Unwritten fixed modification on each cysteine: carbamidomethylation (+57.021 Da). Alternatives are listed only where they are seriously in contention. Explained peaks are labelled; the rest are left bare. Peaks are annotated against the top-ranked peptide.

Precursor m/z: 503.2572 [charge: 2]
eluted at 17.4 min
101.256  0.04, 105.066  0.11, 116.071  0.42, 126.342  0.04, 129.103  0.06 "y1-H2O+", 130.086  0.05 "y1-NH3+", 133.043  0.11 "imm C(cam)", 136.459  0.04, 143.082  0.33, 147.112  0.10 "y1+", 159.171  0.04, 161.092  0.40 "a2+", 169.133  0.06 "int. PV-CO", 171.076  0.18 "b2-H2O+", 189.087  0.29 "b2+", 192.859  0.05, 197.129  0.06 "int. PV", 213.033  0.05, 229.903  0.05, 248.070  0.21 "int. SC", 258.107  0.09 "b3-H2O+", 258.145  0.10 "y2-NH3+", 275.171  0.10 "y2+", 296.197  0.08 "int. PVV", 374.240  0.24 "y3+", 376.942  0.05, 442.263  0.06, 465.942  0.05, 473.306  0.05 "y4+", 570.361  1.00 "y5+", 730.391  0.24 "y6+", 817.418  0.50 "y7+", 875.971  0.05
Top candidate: STSCPVVQK
Certainty: 99%
Modifications: only the fixed ones
Mass error: +3.7 ppm
Matched intensity: 74%
Cleavages seen: 7 of 8
Source protein: Nucleolar protein 11 (NOL11, Q9H8H0)
Protein positions: 575-583
Taxon: Homo sapiens
Order not fixed by the main ion series: S1-T2

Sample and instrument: Species sampled: Homo sapiens. Conditions of this sample: strain: SUP-B15; material: cells; extract: HLA class I bound peptides (immunoprecipitation); method: Q Exactive. Dissociation method: HCD.